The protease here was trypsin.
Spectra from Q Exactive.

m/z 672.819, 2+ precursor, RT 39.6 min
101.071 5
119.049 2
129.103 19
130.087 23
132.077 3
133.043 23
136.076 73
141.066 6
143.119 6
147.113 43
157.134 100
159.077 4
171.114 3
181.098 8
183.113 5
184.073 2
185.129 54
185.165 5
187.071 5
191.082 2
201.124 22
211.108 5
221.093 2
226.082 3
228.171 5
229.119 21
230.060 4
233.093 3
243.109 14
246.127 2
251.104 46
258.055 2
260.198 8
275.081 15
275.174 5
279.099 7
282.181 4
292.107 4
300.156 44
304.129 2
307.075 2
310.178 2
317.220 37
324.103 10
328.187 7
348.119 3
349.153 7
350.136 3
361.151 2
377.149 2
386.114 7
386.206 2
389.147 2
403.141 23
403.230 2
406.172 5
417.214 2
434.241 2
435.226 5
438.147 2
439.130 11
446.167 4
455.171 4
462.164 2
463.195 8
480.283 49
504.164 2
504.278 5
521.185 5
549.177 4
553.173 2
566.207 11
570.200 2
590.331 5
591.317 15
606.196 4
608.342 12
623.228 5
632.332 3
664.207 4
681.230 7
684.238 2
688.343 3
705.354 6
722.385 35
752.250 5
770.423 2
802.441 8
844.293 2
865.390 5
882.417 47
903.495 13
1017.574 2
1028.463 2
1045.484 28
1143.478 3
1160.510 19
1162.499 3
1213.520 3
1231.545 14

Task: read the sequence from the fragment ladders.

A precursor at m/z 672.819 with charge 2+ means a neutral mass of 1343.623 Da.

y ions read from the C-terminal end; the starting point is water plus a proton (19.018):
y1 147.113: +128.095 = K
y2 260.198: +113.085 = L/I
y3 317.220: +57.022 = G
y4 480.283: +163.063 = Y
y5 608.342: +128.059 = Q
y6 722.385: +114.043 = N
y7 882.417: +160.032 = C(+57.02)
y8 1045.484: +163.067 = Y
y9 1160.510: +115.026 = D
y10 1231.545: +71.035 = A
Taking the last y ion from MH+ leaves 113.09 = L/I

b ladder, read from the N-terminal end, beginning with a proton (1.007):
b2 185.129: +184.122 = a gap (could be A + L/I, in either order)
b3 300.156: +115.027 = D

The spectrum matches LADYC(+57.02)NQYGIK, whose calculated mass is 1343.618 Da. Note that the steps do not separate L from I.

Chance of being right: 99%
Fragment assignments: {"101.071": "imm(Q)", "129.103": "y1-H2O", "130.087": "y1-NH3", "133.043": "imm(C(cam))", "136.076": "imm(Y)", "143.119": "int. GI-CO", "147.113": "y1", "157.134": "a2", "159.077": "int. AD-CO", "171.114": "int. GI", "185.129": "b2", "187.071": "int. AD", "221.093": "int. YG", "243.109": "int. NQ", "251.104": "int. DY-CO", "260.198": "y2", "275.081": "int. C(+57.02)N", "279.099": "int. DY", "300.156": "b3", "317.220": "y3", "324.103": "int. YC(+57.02)", "349.153": "int. QYG", "350.136": "int. ADY", "403.141": "int. C(+57.02)NQ", "406.172": "int. NQY", "438.147": "int. YC(+57.02)N", "439.130": "int. DYC(+57.02)", "463.195": "int. NQYG", "480.283": "y4", "553.173": "int. DYC(+57.02)N", "566.207": "int. YC(+57.02)NQ", "591.317": "y5-NH3", "608.342": "y5", "705.354": "y6-NH3", "722.385": "y6", "865.390": "y7-NH3", "882.417": "y7", "1028.463": "y8-NH3", "1045.484": "y8", "1143.478": "y9-NH3", "1160.510": "y9", "1231.545": "y10"}